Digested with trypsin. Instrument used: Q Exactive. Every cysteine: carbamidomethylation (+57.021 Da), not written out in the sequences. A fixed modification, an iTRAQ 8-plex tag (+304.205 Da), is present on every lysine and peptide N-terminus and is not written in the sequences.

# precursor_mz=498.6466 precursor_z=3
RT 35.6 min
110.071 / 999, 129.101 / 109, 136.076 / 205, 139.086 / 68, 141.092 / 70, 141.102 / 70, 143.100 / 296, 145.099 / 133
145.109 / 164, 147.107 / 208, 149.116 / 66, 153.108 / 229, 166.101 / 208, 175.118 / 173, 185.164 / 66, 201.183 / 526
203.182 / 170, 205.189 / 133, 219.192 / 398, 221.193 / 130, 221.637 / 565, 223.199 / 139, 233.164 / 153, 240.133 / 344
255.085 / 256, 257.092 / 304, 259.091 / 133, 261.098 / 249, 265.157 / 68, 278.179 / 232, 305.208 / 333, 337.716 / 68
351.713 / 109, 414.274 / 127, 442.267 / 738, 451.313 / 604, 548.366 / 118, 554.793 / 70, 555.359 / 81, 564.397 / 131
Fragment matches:
451.313 → y1
564.397 → y2
442.267 → b1
221.637 → b1²⁺
278.179 → b2²⁺
351.713 → b3²⁺
414.274 → a1
110.071 → H immonium
305.208 → intact tag
Best candidate: HLFIDLK, probability 0.95
PTMs: only the fixed ones; Precursor error: -3.2 ppm; Matched intensity: 42%; Bonds covered: 5 of 6; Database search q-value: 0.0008; Protein match: Complement C3 (Q6UAQ6); Position in protein: 810-816; Protein's organism: Ctenopharyngodon idella